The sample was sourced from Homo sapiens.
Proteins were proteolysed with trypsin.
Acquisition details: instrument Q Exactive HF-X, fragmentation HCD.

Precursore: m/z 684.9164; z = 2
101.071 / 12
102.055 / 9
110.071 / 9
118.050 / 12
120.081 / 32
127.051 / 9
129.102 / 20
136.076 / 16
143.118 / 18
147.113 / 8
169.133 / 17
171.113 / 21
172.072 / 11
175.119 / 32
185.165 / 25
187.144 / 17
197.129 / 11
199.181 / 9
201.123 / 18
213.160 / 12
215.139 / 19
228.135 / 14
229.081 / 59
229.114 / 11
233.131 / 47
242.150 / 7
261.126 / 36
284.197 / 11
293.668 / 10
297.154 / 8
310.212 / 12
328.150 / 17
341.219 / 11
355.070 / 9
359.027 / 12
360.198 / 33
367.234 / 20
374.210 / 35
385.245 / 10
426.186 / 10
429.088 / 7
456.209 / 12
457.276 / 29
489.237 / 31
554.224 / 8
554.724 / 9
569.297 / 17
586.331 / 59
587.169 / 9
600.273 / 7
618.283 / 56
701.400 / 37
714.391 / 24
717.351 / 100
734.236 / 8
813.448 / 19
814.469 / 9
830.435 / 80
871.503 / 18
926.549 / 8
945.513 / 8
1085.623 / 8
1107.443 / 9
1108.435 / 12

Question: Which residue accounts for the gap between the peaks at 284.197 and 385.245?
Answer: Between the peaks lies a gap of 101.048, matching threonine (T), for which the residue mass is 101.048.

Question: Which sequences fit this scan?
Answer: {"AVITIGIPFPNVK": "near certain"}

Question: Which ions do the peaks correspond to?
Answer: 701.40: y6, 120.08: Imm-F, 457.28: y4, 171.11: b2, 129.10: y1-H2O, 367.23: b4-H2O, 143.12: a2, 871.50: y8, 284.20: b3, 385.25: b4, 147.11: y1

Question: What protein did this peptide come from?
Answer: Fanconi anemia group J protein (BRIP1, Q9BX63), residues 778 to 790.

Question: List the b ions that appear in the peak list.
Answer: b2, b3 and b4.